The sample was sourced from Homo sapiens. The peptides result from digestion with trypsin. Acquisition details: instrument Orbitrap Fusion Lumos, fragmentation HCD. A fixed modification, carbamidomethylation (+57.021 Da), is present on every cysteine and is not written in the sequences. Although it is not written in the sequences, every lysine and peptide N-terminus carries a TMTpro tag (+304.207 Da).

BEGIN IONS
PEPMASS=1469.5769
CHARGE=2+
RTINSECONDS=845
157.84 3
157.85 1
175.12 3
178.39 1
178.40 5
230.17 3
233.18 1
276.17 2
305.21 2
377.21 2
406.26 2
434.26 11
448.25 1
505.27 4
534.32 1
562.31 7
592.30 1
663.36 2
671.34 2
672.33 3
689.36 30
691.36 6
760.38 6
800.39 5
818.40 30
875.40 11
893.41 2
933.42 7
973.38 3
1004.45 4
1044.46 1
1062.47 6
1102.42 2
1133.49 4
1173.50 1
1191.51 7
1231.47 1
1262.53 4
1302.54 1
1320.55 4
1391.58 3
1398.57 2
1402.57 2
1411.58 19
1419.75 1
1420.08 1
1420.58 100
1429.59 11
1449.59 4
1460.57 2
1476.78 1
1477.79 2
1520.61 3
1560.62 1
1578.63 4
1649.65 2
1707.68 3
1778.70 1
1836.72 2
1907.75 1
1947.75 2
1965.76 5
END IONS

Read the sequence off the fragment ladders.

Charge 2+ and m/z 1469.5769 put the neutral mass of the precursor at 2937.139 Da.

The y-ion series, read from the C-terminus, with a start of 19.018 (water plus a proton):
y1 175.12: +156.10 = R
y2 276.17: +101.05 = T
y3 377.21: +101.04 = T
y4 448.25: +71.04 = A
y5 505.27: +57.02 = G
y6 592.30: +87.03 = S
y7 689.36: +97.06 = P
y8 818.40: +129.04 = E
y9 933.42: +115.02 = D
y10 1062.47: +129.05 = E
y11 1191.51: +129.04 = E
y12 1320.55: +129.04 = E
y13 1449.59: +129.04 = E
y14 1578.63: +129.04 = E
y15 1707.68: +129.05 = E
y16 1836.72: +129.04 = E
y17 1965.76: +129.04 = E
From the last y ion to the intact peptide (MH+): 972.39 = an unresolved gap

b series from the N-terminal end, starting value H+ (1.007):
b1 434.26: +433.25 = E with the terminal +304.21
b2 562.31: +128.05 = Q
b3 691.36: +129.05 = E
b 973.38: +282.02 = an unresolved gap
b 1102.42: +129.04 = E
b 1231.47: +129.05 = E

Putting the steps together: EQE[282.02]EEEEEEEEDEPSGATTR. This is not a full sequence.

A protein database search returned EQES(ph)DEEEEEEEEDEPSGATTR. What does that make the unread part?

282.02 Da is S(ph)D, whose residues add up to 282.025.
The peptide's calculated mass is 2937.137 Da.

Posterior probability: 99%
Fragment annotation: 175.12 (y1 +R) | 276.17 (y2 +T) | 377.21 (y3 +T) | 448.25 (y4 +A) | 505.27 (y5 +G) | 592.30 (y6 +S) | 689.36 (y7 +P) | 818.40 (y8 +E) | 933.42 (y9 +D) | 1062.47 (y10 +E) | 1191.51 (y11 +E) | 1320.55 (y12 +E) | 1449.59 (y13 +E) | 1578.63 (y14 +E) | 1707.68 (y15 +E) | 1836.72 (y16 +E) | 1965.76 (y17 +E) | 434.26 (b1 +E) | 562.31 (b2 +Q) | 691.36 (b3 +E) | 973.38 (b5 +S(ph)D) | 1102.42 (b6 +E) | 1231.47 (b7 +E) | 671.34 (y7-H2O) | 672.33 (y7-NH3) | 800.39 (y8-H2O) | 1044.46 (y10-H2O) | 1173.50 (y11-H2O) | 1302.54 (y12-H2O) | 1560.62 (y14-H2O) | 1947.75 (y17-H2O) | 760.38 (b4-H3PO4) | 875.40 (b5-H3PO4) | 1004.45 (b6-H3PO4) | 1133.49 (b7-H3PO4) | 1262.53 (b8-H3PO4) | 1391.58 (b9-H3PO4) | 1520.61 (b10-H3PO4) | 1649.65 (b11-H3PO4) | 1778.70 (b12-H3PO4) | 1907.75 (b13-H3PO4) | 406.26 (a1) | 534.32 (a2) | 663.36 (a3) | 1420.58 (p-H3PO4++) | 1460.57 (p-H2O++) | 305.21 (intact tag)